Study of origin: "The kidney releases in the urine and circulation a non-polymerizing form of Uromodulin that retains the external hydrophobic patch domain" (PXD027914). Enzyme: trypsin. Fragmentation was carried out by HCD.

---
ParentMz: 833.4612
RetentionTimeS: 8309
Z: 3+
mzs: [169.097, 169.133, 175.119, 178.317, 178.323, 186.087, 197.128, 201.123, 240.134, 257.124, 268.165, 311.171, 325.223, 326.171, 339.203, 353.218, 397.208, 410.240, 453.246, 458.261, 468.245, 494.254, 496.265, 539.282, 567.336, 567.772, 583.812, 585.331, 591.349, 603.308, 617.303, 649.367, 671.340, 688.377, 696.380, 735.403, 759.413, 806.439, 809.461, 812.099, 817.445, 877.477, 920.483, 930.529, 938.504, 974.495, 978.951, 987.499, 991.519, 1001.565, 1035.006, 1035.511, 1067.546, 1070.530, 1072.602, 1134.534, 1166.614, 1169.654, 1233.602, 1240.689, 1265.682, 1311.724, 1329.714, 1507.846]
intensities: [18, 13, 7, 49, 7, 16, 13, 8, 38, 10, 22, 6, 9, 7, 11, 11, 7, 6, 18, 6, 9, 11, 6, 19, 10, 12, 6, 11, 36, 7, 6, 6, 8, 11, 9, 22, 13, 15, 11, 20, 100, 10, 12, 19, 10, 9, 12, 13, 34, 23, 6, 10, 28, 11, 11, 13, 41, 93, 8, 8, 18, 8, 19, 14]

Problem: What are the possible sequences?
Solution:
#1 ANAPVPVEAAAPVAAPAALPEPSLFK - 99%

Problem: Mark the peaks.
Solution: 817.445 [y7], 1169.654 [y11], 240.134 [int. AAP], 591.349 [y5], 991.519 [b11], 1001.565 [y9], 268.165 [int. APV], 1329.714 [b15], 930.529 [y8], 539.282 [int. PVEAAA], 169.097 [int. AP], 453.246 [b5], 186.087 [b2], 1507.846 [y15], 169.133 [int. PV-CO], 197.128 [int. PV], 920.483 [b10], 353.218 [int. PAAL], 1072.602 [y10], 585.331 [y11++], 339.203 [int. AAPV], 257.124 [b3], 974.495 [b11-NH3], 468.245 [int. PVEAA], 1240.689 [y12], 1311.724 [y13], 201.123 [int. SL], 671.340 [int. PEPSLF], 326.171 [int. PVE], 397.208 [int. PVEA], 311.171 [int. AAAP], 649.367 [b7]

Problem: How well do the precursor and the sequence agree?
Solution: Expected m/z 833.4600; deviation +1.5 ppm.